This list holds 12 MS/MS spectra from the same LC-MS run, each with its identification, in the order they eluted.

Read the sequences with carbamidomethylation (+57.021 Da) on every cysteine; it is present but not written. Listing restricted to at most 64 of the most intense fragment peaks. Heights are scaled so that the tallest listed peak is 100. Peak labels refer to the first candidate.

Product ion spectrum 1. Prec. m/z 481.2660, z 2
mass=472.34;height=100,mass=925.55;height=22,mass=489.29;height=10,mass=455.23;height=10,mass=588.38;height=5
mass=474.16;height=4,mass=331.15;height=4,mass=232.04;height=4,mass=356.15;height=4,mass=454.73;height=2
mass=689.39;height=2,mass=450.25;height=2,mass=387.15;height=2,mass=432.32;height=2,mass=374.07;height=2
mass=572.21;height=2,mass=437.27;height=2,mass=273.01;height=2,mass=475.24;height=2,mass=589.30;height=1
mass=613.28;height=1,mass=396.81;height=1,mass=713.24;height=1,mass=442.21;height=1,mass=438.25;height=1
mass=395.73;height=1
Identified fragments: precursor-H2O++ 472.34, y5 489.29, b5-H2O 455.23, y6 588.38, y3 331.15, y2 232.04, b4-H2O 356.15, y7 689.39, y6 13C 589.30
Proposed peptide: GNTTVGTVGR
Match confidence: 99%
Formula: C38H68N14O15
Backbone bonds with an ion: 5 of 9
From protein: 3-dehydroquinate synthase (aroB1, A0A975BLL5)
Species: Desulfonema magnum
Observed mass: 960.517 Da

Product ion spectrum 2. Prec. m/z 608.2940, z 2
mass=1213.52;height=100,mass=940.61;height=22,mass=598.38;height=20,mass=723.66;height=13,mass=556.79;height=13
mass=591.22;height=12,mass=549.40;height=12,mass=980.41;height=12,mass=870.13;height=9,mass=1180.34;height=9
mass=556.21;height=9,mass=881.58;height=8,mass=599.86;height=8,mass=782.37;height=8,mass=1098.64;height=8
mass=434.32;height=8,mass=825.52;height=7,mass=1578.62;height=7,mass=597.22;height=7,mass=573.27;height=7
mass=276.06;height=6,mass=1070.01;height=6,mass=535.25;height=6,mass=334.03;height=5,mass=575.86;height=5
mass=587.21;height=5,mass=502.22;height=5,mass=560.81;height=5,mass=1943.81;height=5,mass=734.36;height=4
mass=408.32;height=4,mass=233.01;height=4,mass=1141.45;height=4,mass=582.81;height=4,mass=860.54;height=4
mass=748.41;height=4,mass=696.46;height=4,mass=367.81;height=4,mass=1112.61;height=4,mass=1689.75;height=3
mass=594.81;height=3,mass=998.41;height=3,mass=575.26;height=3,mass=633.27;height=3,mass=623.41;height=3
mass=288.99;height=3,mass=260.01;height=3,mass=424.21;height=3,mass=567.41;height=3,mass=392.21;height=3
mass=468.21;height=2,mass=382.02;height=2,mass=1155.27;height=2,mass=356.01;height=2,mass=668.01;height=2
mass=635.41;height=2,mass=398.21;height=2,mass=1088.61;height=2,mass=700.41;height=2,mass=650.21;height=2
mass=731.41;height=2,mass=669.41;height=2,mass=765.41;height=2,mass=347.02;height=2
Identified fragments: y8 940.61, y5 549.40, b6 782.37, y4 434.32, y7 825.52, b4-H2O 502.22, y6 696.46, b6-NH3 765.41
Proposed peptide: FKDEFDSSLK
Match confidence: 99%
Formula: C55H82N12O19
Backbone bonds with an ion: 5 of 9
From protein: Peptidyl-prolyl cis-trans isomerase (dnm_077980, A0A975GS71)
Species: Desulfonema magnum
Observed mass: 1214.573 Da

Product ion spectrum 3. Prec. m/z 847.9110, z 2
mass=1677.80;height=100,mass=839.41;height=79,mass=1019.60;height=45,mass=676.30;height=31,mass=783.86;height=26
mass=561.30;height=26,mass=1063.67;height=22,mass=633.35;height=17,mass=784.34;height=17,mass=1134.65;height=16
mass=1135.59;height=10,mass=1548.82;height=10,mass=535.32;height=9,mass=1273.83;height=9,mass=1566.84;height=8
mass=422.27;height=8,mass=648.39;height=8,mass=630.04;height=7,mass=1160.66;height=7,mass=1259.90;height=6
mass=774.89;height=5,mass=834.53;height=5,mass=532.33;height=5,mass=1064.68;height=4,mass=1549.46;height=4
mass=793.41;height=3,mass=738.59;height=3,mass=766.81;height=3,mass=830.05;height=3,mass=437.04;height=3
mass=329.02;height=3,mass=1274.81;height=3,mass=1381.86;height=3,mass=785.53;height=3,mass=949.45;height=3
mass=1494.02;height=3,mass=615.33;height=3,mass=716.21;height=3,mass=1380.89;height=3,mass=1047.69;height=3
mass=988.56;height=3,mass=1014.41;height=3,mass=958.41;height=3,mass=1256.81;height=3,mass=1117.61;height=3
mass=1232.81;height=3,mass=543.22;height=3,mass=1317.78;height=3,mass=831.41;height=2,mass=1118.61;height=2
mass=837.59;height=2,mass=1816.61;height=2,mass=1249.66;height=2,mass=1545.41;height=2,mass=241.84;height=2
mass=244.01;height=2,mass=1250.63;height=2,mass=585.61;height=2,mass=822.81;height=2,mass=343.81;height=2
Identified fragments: y9 1019.60, b5 676.30, y13++ 783.86, b4 561.30, y10 1134.65, y10 13C 1135.59, b13 1548.82, y4 535.32, b11 1273.83, y13 1566.84, y3 422.27, b10 1160.66, y7 834.53, b11 13C 1274.81, b6-NH3 716.21, b9 1047.69, b11-NH3 1256.81, y10-NH3 1117.61, b4-H2O 543.22, y11 1249.66, y11 13C 1250.63
Proposed peptide: KWMDDGQSVLLCDK
Match confidence: 99%
Formula: C72H115N19O24S2
Backbone bonds with an ion: 9 of 13
From protein: AprA (aprA, A6YCU3)
Species: Desulfonema magnum
Observed mass: 1693.807 Da

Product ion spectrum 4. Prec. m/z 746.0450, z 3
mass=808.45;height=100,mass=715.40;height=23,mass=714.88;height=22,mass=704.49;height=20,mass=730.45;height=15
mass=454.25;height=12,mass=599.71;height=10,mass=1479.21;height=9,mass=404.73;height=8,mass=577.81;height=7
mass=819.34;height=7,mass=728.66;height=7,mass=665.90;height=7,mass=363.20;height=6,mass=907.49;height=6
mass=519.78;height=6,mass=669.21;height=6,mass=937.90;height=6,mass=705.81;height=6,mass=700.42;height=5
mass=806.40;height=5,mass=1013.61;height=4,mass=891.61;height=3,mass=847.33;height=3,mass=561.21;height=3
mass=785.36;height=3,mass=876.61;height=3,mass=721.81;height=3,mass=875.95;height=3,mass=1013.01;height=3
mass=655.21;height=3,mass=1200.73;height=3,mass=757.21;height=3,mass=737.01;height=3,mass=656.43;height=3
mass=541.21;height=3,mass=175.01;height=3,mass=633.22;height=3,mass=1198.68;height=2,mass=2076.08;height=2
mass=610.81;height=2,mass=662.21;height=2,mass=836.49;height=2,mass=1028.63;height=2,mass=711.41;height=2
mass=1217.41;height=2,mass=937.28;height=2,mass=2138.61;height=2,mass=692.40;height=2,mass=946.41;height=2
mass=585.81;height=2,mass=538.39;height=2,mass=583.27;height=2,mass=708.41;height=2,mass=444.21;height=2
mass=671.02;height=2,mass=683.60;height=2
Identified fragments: y7 808.45, b15++ 714.88, y8++ 454.25, b13++ 599.71, y7++ 404.73, y16++ 819.34, b7 728.66, y3 363.20, y8 907.49, y9++ 519.78, a7 700.42, b8 785.36, y17++ 875.95, b13 1198.68, b11 1028.63, y6 711.41, y5 583.27
Proposed peptide: IVTTALEGGADGIMVPQGYSEK
Match confidence: 99%
Formula: C97H158N24O34S
Backbone bonds with an ion: 11 of 21
From protein: 3-dehydroquinate synthase (aroB1, A0A975BLL5)
Species: Desulfonema magnum
Observed mass: 2235.113 Da

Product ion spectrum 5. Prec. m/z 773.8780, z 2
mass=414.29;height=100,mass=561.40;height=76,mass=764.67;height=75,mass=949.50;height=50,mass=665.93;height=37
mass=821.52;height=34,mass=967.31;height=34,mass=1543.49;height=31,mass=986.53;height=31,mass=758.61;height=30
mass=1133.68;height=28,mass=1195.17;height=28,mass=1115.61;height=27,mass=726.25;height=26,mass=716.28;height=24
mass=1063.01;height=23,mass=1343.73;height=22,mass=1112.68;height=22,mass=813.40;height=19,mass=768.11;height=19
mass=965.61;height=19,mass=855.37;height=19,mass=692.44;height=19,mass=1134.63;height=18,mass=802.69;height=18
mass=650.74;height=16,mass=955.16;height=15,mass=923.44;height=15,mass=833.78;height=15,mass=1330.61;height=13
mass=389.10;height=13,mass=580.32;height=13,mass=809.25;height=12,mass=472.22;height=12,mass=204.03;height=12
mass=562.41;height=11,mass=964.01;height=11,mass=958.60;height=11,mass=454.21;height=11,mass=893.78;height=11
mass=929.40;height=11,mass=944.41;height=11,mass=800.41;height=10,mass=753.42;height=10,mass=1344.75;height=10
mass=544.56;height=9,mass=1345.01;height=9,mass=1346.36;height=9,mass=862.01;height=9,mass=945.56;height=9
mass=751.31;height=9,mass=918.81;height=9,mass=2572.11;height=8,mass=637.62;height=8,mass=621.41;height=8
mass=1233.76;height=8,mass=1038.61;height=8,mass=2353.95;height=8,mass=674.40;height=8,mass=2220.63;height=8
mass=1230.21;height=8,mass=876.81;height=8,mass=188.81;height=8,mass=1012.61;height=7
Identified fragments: y4 414.29, y5 561.40, precursor-H2O++ 764.67, y8 949.50, y11++ 665.93, y7 821.52, b8 986.53, b9 1133.68, b9-H2O 1115.61, b6 726.25, b11 1343.73, y9 1112.68, b7 855.37, y6 692.44, b9 13C 1134.63, y11 1330.61, b5-H2O 580.32, y2 204.03, y5 13C 562.41, b11 13C 1344.75, y6-H2O 674.40
Proposed peptide: SEFAYQEMFPLGK
Match confidence: 99%
Formula: C72H103N15O21S
Backbone bonds with an ion: 8 of 12
From protein: Fumarate hydratase class I (fumA, A0A975BU05)
Species: Desulfonema magnum
Observed mass: 1545.741 Da

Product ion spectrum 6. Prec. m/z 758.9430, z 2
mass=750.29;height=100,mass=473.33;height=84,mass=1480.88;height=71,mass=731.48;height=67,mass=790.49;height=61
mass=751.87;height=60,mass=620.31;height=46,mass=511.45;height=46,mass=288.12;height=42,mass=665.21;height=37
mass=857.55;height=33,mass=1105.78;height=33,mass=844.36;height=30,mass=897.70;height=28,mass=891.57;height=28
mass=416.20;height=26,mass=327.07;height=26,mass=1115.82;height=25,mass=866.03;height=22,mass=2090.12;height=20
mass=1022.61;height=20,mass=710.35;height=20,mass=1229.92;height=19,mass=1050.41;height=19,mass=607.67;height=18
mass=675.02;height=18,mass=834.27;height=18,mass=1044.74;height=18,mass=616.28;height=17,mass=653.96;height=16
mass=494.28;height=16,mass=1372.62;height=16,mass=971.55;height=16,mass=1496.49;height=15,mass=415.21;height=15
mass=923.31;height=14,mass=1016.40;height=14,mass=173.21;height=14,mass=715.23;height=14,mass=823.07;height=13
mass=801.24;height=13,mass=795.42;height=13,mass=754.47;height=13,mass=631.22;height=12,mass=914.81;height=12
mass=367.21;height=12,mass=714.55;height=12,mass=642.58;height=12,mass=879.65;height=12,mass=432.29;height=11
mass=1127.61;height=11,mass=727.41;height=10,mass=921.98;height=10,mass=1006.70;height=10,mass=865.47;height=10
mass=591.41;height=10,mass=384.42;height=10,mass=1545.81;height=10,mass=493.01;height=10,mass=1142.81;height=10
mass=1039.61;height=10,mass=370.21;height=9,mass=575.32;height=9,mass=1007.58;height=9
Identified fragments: precursor-H2O++ 750.29, y4 473.33, y7 790.49, y5 620.31, b5 511.45, y2 288.12, y10 1105.78, b9 897.70, y8 891.57, y3 416.20, b7-NH3 710.35, b12 1229.92, b10 1044.74, b5-NH3 494.28, y13-H2O++ 714.55, b9-H2O 879.65, b7 727.41, y9 1006.70, a4 384.42
Proposed peptide: ALNLVDTGLFGQLR
Match confidence: 98%
Formula: C68H113N19O20
Backbone bonds with an ion: 8 of 13
From protein: ACT domain-containing protein (dnm_025920, A0A975BJN9)
Species: Desulfonema magnum
Observed mass: 1515.871 Da

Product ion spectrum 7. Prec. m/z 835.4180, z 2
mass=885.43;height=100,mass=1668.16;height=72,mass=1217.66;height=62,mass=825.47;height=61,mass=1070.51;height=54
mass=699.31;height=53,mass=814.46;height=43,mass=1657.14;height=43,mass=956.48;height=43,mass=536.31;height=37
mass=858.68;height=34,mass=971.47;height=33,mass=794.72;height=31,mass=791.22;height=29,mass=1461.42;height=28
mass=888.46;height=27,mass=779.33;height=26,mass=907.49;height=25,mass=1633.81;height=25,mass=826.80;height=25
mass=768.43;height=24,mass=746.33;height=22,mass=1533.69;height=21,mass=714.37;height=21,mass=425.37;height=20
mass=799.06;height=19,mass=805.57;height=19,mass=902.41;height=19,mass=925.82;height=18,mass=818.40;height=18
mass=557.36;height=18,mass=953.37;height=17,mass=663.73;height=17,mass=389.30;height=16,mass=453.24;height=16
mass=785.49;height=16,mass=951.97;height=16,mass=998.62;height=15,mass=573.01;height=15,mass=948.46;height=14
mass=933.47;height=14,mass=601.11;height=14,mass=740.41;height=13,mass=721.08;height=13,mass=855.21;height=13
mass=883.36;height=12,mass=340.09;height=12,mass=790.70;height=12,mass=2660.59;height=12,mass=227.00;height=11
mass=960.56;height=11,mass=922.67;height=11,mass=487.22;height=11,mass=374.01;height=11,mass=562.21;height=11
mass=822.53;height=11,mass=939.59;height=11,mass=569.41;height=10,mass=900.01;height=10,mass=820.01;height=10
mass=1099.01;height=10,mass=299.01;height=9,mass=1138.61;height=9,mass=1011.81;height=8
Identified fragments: y7 885.43, y10 1217.66, y9 1070.51, y5 699.31, y6 814.46, y8 956.48, y4 536.31, b9 971.47, b7-NH3 768.43, b6 714.37, a4 425.37, y3 389.30, b4 453.24, b7 785.49, b3 340.09
Proposed peptide: LPEIFNAADYFVDR
Match confidence: 99%
Formula: C78H112N18O23
Backbone bonds with an ion: 9 of 13
From protein: Benzoate-CoA ligase (bclA, A0A975BKL5)
Species: Desulfonema magnum
Observed mass: 1668.821 Da

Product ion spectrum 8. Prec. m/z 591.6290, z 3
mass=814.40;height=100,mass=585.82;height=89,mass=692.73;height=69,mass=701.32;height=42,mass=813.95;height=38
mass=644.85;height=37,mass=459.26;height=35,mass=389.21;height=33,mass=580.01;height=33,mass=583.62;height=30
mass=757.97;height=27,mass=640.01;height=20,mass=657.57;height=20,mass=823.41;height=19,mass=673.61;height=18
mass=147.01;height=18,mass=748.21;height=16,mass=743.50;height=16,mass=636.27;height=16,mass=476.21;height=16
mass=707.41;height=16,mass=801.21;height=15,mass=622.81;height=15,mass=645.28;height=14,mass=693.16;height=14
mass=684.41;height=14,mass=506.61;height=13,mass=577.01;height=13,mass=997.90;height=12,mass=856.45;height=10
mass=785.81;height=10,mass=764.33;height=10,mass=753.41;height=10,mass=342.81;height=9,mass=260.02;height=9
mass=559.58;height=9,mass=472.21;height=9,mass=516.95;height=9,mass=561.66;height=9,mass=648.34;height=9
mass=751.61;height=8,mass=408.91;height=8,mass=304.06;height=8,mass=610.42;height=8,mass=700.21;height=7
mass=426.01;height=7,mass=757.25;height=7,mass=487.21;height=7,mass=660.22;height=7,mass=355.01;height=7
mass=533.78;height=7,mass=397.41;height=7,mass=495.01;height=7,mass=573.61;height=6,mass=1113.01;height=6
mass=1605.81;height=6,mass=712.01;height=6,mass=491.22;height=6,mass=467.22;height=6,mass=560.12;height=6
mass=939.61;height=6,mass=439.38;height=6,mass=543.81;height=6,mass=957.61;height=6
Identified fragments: b14++ 814.40, precursor-H2O+++ 585.82, b12++ 692.73, y12++ 701.32, y11++ 644.85, y8++ 459.26, y3 389.21, y10++ 580.01, y13++ 757.97, b11++ 657.57, y1 147.01, b6 743.50, y11-NH3++ or y11-H2O++ 636.27, b7 856.45, y2 260.02, b11-H2O++ 648.34, y7++ 408.91, b13++ 757.25, b4-H2O 467.22, b8 957.61
Proposed peptide: EEILEEITQEVAEIK
Match confidence: 99%
Formula: C77H129N17O30
Backbone bonds with an ion: 11 of 14
From protein: Bifunctional protein FolD (folD, A0A975GM66)
Species: Desulfonema magnum
Observed mass: 1771.865 Da

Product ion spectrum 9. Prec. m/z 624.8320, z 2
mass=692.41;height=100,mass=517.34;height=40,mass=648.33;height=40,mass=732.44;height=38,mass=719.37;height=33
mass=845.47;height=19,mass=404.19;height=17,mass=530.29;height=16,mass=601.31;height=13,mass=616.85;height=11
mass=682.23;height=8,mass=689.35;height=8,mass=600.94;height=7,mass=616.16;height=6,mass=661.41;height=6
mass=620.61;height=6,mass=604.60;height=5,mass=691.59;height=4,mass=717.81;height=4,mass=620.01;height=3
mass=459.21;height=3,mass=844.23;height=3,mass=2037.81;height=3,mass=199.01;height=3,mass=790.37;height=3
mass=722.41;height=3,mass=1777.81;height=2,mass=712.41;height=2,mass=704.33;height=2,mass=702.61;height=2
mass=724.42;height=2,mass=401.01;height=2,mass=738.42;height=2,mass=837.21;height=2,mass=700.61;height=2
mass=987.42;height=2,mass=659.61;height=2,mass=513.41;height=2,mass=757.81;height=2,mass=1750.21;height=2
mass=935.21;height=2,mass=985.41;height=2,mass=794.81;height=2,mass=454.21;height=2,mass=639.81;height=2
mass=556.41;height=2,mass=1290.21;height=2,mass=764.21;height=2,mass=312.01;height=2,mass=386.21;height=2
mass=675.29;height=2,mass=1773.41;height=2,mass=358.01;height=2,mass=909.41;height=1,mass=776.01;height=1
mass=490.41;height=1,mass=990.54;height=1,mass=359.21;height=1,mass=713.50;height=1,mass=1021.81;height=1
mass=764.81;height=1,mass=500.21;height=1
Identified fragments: y5 517.34, y6 648.33, b7 732.44, y7 719.37, b8 845.47, y4 404.19, b5 530.29, b6 601.31, b4 459.21, y8 790.37, a7 704.33, y4-H2O 386.21
Proposed peptide: MVDLAAMIGSQL
Match confidence: 90%
Formula: C53H93N13O17S2
Backbone bonds with an ion: 5 of 11
From protein: Glyceraldehyde-3-phosphate dehydrogenase (gap, A0A975GN32)
Species: Desulfonema magnum
Observed mass: 1247.649 Da

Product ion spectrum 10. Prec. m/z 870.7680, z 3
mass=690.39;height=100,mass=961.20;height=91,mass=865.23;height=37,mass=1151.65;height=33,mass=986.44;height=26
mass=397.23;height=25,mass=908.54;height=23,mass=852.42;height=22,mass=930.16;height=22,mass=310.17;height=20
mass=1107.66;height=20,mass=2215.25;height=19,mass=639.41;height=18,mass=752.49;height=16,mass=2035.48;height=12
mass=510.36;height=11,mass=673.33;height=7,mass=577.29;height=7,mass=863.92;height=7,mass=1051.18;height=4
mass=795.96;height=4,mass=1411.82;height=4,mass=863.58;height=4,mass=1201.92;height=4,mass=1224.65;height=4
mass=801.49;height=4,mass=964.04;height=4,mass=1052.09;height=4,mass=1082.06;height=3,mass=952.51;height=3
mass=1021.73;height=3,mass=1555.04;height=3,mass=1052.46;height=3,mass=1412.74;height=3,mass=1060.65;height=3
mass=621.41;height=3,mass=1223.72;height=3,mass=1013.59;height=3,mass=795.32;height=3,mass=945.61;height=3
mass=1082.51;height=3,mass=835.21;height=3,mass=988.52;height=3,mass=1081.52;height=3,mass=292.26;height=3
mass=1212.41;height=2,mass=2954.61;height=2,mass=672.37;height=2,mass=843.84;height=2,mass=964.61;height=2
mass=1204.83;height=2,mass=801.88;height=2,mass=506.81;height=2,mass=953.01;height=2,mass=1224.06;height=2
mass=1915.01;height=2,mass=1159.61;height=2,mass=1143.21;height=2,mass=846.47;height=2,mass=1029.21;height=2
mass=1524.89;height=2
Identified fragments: b6 690.39, y17++ 961.20, precursor-H2O+++ 865.23, b18++ 986.44, y3 397.23, y8 908.54, b17++ 930.16, y2 310.17, b20++ 1107.66, y5 639.41, y6 752.49, y4 510.36, b6-NH3 673.33, b5 577.29, b19++ 1051.18, y9 1021.73, y5-H2O 621.41, b22-H2O++ 1223.72, b14++ 795.32, y19++ 1081.52, y2-H2O 292.26
Proposed peptide: GIDYQIPVDACEDLLGVLELSYK
Match confidence: 90%
Formula: C117H184N26O39S
Backbone bonds with an ion: 10 of 22
From protein: Sulfite reductase, dissimilatory-type, subunit alpha (dsrA, A0A975GRQ8)
Species: Desulfonema magnum
Observed mass: 2609.282 Da

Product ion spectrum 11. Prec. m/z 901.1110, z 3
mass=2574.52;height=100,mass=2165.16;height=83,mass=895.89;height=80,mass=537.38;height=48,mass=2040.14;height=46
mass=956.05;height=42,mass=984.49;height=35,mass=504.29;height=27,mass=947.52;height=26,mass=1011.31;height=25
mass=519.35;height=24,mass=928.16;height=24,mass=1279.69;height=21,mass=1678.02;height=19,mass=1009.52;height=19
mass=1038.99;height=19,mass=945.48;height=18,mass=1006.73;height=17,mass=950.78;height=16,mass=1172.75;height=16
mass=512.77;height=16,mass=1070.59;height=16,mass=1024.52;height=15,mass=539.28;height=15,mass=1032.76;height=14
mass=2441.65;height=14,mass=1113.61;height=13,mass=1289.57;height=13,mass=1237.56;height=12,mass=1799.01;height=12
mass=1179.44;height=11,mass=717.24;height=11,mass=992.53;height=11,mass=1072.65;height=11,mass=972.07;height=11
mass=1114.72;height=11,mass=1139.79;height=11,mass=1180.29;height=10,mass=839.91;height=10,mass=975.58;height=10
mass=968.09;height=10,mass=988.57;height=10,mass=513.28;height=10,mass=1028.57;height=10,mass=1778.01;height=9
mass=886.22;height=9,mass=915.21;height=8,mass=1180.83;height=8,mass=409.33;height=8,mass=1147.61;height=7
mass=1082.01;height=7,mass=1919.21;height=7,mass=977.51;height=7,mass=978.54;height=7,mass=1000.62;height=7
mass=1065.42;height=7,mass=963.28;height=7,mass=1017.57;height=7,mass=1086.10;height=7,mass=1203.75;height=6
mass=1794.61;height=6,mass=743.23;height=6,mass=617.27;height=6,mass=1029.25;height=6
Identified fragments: b19 2165.16, y4 537.38, y16++ 984.49, y4-H2O 519.35, y15++ 928.16, b15 1678.02, y8-H2O 1006.73, y8++ 512.77, y8 1024.52, y19++ 1113.61, y20++ 1179.44, b7-NH3 or b13-NH3++ 717.24, y9 1139.79, b15++ 839.91, y16-H2O++ 975.58, y3 409.33, b17 1919.21, b11 1203.75
Proposed peptide: KTDMGNSLVWAFVLDQIMDKFDK
Match confidence: 90%
Formula: C122H189N29O36S2
Backbone bonds with an ion: 10 of 22
From protein: DUF5666 domain-containing protein (dnm_004990, A0A975BFF6)
Species: Desulfonema magnum
Observed mass: 2700.311 Da

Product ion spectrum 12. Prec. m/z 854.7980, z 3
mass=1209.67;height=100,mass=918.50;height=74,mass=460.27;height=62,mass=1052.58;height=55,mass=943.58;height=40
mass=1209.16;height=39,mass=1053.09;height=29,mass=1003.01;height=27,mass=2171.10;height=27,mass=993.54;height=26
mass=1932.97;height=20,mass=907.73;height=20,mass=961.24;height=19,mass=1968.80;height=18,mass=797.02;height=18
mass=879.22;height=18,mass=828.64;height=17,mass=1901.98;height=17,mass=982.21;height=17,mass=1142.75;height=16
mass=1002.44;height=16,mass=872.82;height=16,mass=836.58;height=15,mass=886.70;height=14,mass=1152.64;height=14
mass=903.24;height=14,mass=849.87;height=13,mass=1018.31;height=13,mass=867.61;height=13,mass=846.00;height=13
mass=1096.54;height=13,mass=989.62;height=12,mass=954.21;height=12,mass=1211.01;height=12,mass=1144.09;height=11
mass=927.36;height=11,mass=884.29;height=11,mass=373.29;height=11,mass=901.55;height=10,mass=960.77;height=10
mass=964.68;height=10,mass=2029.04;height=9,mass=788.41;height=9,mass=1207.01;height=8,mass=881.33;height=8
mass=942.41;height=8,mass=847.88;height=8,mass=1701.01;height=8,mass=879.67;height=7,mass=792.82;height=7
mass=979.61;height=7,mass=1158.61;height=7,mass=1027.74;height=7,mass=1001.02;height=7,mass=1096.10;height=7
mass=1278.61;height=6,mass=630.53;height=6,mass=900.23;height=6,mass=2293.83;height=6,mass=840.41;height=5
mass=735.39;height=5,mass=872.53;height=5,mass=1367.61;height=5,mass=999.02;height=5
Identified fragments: b9 918.50, y4 460.27, y9 943.58, b20-H2O++ 993.54, b19 1932.97, b20++ 1002.44, y17++ 872.82, b17++ 846.00, b10 989.62, y3 373.29, y10-NH3 1027.74, y6 630.53
Proposed peptide: YVGDEIAAVAATDLETALEAVSLIK
Match confidence: 90%
Formula: C114H188N26O40
Backbone bonds with an ion: 9 of 24
From protein: 4-hydroxybenzoyl-CoA reductase, alpha subunit (hcrA, A0A975BW57)
Species: Desulfonema magnum
Observed mass: 2561.372 Da

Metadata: Sampled organism(s): Desulfonema magnum str. Montpellier. Experimental condition: material: cells; medium: 4-hydroxybenzoate; extract: whole-cell lysate, in-solution tryptic digest (shotgun). Proteolytic enzyme: trypsin. The peptides were measured on Bruker Daltonics amaZon series. Expect fragment mass errors of up to 0.5 m/z.